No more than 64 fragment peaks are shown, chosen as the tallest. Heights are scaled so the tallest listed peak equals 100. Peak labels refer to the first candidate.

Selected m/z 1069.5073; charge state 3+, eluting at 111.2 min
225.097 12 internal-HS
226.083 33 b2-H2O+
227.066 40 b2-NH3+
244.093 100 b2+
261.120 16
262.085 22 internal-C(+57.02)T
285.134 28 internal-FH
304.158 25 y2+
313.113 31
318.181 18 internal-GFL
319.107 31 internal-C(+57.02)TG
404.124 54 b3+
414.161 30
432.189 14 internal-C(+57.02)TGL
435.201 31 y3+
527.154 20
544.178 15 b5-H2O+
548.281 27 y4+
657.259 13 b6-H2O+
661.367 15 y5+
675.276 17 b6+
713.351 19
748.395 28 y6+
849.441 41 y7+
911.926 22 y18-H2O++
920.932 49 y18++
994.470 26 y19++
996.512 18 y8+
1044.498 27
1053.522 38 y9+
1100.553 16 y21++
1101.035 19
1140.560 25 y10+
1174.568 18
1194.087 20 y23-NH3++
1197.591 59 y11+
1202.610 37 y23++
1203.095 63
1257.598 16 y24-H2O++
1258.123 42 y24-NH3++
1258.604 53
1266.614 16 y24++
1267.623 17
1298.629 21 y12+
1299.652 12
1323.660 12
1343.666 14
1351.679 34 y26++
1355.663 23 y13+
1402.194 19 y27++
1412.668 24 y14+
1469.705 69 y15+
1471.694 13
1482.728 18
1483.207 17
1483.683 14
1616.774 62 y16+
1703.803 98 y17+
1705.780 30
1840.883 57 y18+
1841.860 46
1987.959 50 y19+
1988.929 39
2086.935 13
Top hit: DQC(+57.02)TGLQGFLVFHSFGGGTGSGFTSLLMER (firm)
Mods: carbamidomethylation on C3
Chemical formula: C141H212N38O44S2
Precursor mass error: +1.2 ppm
Explained intensity: 72%
Cleavage: one end was not made by the enzyme
Residues whose order the peaks leave open: D1-Q2, G5-L6, G8-F9, L10-V11, E29-R30

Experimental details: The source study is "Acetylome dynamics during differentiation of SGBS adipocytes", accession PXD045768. Taxonomy: Homo sapiens. Sample conditions: strain: SGBS; material: differentiating adipocytes (cells); treatment: adipogenic differentiation; extract: acetyl-lysine immunoaffinity enriched peptides. The protease used was trypsin. These spectra were measured on Q Exactive HF.